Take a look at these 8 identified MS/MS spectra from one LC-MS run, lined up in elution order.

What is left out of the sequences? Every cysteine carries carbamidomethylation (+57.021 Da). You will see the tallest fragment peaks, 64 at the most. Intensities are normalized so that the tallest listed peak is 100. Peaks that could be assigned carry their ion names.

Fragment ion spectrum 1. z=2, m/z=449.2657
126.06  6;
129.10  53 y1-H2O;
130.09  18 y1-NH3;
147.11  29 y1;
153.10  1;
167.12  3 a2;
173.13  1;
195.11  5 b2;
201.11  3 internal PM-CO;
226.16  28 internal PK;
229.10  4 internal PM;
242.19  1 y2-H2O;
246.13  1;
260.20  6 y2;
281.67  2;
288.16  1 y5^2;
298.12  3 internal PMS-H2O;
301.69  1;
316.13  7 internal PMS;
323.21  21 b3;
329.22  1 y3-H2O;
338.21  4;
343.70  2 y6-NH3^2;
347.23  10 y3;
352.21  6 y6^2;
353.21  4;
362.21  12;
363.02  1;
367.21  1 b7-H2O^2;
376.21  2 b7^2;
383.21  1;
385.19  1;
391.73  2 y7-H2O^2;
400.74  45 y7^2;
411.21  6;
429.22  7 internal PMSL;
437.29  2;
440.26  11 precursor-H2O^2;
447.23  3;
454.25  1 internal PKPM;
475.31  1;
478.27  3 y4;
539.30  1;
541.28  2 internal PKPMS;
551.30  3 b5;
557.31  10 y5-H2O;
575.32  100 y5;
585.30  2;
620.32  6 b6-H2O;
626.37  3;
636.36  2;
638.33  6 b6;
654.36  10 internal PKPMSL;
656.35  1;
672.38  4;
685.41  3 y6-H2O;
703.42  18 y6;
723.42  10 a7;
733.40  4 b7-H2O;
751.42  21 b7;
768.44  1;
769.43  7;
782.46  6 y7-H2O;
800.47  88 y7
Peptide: PPKPMSLK, firm
Matched intensity: 89% | Taxon: Homo sapiens

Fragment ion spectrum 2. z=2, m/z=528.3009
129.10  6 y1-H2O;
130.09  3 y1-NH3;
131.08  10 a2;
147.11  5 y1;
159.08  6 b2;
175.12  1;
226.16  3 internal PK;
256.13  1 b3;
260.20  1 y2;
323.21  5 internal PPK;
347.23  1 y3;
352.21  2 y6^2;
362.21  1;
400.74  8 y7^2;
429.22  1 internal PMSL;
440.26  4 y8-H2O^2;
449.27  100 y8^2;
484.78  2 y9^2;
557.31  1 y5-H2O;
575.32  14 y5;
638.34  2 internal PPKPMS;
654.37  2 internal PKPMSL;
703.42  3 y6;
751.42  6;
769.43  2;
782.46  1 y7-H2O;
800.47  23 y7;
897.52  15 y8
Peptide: SAPPKPMSLK, firm
Matched intensity: 96% | Taxon: Homo sapiens

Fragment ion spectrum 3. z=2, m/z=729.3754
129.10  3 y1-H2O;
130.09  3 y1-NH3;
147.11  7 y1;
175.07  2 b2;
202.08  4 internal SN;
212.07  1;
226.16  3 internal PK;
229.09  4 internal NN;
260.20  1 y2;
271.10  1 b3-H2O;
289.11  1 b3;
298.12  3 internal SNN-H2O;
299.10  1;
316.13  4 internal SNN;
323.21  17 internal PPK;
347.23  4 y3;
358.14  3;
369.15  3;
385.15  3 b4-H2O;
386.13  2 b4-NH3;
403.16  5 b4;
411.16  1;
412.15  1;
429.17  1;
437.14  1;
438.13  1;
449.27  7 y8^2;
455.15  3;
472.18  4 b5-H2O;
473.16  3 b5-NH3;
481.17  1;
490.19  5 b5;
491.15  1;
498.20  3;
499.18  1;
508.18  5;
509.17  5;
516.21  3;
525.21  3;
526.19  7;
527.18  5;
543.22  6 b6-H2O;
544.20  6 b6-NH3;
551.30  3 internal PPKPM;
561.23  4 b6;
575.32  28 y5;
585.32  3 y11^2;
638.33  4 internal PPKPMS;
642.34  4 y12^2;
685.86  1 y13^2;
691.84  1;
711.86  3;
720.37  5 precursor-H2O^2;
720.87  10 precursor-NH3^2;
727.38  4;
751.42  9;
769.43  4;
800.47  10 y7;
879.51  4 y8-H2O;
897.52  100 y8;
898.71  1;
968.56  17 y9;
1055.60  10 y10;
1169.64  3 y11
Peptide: SSNNSAPPKPMSLK, firm
Matched intensity: 80% | Taxon: Homo sapiens

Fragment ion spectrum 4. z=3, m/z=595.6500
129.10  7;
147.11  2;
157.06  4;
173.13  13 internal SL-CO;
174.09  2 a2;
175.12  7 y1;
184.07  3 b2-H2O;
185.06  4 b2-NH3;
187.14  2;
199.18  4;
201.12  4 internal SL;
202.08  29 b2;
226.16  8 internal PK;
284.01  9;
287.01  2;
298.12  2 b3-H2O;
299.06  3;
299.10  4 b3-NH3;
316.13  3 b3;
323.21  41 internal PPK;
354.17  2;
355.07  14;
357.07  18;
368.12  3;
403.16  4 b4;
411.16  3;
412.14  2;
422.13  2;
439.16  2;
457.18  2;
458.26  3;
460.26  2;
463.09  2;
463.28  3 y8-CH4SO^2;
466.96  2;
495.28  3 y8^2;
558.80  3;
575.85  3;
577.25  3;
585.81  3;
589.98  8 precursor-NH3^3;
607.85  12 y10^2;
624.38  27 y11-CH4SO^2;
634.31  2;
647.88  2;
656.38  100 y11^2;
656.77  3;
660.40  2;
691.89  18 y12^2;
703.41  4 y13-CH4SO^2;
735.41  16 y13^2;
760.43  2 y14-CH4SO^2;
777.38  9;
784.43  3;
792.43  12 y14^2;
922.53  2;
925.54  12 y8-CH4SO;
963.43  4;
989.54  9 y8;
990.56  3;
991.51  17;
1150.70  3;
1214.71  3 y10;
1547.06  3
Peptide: SNNSAPPKPM[Oxidation]SLKIER, good
Matched intensity: 69% | Taxon: Homo sapiens

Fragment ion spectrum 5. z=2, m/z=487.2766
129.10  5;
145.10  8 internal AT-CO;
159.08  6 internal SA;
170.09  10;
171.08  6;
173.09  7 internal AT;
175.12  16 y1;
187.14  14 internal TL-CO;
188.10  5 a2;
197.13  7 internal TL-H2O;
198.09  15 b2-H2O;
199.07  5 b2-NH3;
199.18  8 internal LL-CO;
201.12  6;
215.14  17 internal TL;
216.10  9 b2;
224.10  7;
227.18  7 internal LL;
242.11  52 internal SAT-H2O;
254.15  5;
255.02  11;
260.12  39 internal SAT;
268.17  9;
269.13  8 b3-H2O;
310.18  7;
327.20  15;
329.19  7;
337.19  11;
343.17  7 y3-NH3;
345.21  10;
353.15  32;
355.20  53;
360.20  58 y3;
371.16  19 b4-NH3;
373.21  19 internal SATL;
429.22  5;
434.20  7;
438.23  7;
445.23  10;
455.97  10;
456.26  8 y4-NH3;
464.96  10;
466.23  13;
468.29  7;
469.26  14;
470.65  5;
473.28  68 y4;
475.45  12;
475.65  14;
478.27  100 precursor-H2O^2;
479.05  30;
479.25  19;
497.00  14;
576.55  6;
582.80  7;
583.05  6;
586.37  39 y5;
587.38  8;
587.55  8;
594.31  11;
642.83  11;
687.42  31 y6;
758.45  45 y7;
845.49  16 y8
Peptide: QSATLLGQR, firm
Matched intensity: 60% | Taxon: Homo sapiens

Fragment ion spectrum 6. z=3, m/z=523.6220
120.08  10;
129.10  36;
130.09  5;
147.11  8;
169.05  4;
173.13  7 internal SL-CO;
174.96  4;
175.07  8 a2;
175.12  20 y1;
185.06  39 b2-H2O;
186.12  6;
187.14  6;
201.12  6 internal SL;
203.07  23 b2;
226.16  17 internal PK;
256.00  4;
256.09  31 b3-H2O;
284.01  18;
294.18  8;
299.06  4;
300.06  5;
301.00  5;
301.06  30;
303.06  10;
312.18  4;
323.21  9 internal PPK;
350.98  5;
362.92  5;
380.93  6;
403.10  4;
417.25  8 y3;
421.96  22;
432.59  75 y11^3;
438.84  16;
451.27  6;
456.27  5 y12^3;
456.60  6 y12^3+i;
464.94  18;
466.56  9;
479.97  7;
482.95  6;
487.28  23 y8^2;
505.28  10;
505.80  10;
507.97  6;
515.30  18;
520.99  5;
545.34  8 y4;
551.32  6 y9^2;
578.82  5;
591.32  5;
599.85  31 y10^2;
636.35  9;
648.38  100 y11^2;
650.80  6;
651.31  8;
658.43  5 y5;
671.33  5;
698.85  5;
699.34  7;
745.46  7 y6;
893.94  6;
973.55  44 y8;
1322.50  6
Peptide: N[Deamidated]SAPPKPMSLKIER, firm
Matched intensity: 55% | Taxon: Homo sapiens

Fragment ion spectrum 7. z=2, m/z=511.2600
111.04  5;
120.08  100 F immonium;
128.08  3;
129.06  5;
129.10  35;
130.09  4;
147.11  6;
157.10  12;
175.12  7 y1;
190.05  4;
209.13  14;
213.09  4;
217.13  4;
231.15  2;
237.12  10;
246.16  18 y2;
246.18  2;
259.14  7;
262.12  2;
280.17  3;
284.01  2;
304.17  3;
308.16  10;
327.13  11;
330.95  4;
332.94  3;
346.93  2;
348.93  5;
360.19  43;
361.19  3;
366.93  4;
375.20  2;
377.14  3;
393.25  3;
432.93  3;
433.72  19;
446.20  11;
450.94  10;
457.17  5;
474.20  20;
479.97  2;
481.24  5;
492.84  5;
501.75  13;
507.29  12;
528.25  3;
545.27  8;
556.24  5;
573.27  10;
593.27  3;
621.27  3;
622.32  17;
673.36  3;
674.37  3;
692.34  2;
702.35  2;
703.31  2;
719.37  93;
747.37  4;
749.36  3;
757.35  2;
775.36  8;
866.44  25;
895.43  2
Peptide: [Acetyl]-IFPDNFAR, good
Matched intensity: 19%

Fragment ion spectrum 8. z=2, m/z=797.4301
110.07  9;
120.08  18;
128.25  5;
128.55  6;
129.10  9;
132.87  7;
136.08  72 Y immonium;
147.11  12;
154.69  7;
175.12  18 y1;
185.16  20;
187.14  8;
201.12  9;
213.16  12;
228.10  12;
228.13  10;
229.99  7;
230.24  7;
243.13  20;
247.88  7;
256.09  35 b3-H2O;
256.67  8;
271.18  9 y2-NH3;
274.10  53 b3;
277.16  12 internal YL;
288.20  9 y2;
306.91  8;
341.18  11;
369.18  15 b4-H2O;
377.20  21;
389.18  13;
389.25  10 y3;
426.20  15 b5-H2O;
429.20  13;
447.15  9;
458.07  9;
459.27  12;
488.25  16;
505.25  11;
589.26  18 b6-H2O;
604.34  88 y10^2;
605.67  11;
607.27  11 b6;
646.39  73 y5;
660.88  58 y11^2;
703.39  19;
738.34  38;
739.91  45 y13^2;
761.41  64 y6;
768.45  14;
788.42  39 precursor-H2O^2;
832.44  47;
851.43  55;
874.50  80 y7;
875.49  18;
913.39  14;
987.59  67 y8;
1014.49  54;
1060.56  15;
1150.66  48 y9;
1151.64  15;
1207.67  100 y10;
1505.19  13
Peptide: DGTLGYLLDKETLR, firm
Matched intensity: 60% | Taxon: Homo sapiens

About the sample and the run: The sample under study is from Homo sapiens. Fragmentation = HCD.